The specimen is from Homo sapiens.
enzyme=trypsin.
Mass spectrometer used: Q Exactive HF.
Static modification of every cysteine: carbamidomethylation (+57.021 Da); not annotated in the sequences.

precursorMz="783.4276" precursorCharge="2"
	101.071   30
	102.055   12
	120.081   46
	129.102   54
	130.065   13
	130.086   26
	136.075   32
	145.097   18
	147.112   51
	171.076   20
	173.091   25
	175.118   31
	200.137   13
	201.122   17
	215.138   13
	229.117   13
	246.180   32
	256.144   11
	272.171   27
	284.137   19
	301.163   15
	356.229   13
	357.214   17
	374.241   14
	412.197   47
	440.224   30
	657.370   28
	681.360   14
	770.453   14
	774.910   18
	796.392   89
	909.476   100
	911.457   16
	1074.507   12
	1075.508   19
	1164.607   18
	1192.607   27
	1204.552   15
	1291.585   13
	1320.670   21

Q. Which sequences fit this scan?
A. {"RAPDLQDLPWQVK": "99%"}

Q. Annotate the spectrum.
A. 101.071 = immonium Q | 129.102 = y1-H2O | 130.086 = y1-NH3 | 147.112 = y1 | 201.122 = DL-CO internal | 229.117 = DL internal | 246.180 = y2 | 256.144 = PW-CO internal | 284.137 = PW internal | 356.229 = y3-H2O | 357.214 = y3-NH3 | 374.241 = y3 | 412.197 = PWQ internal | 440.224 = b4 | 657.370 = y5 | 681.360 = b6 | 770.453 = y6 | 774.910 = precursor-NH3(2+) | 796.392 = b7 | 909.476 = b8 | 1164.607 = a10 | 1192.607 = b10 | 1320.670 = b11

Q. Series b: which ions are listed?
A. b4, b6, b7, b8, b10 and b11.

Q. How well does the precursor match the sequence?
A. Computed m/z 783.4254, giving +2.9 ppm error.

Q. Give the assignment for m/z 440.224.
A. The ion at m/z 440.224 is b4, corresponding to the first 4 residues (RAPD), charge 1+.